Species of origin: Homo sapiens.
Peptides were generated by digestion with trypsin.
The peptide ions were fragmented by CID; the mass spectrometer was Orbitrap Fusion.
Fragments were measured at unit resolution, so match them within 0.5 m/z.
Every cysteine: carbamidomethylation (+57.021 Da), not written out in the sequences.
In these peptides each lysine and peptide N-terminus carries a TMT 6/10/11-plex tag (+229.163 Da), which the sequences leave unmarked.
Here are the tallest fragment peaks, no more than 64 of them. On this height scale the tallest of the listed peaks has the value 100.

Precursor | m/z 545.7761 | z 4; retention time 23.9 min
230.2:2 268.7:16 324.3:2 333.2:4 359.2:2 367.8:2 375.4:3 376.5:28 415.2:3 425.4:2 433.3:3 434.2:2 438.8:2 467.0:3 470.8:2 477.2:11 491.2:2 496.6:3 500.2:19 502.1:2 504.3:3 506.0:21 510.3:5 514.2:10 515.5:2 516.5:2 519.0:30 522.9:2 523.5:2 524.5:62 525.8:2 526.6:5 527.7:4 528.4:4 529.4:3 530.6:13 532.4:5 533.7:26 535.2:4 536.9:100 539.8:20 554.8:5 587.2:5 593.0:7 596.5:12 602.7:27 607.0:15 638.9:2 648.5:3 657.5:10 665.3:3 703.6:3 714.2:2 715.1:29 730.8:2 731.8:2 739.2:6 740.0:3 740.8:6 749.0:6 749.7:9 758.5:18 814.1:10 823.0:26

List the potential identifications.
EHGRNELFTDSECK
How sure: confident
Close rivals: none in contention

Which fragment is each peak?
y_2 2+	268.7
b_1	359.2
y_1 or y_4 2+	376.5
b_10 3+ or b_6 2+	477.2
b_11 3+	506.0
b_7-H2O 2+	524.5
b_7 2+	533.7
b_8 2+	607.0
b_9 2+	657.5
y_3	665.3
b_10 2+	715.1
b_11 2+	758.5
b_12 2+	823.0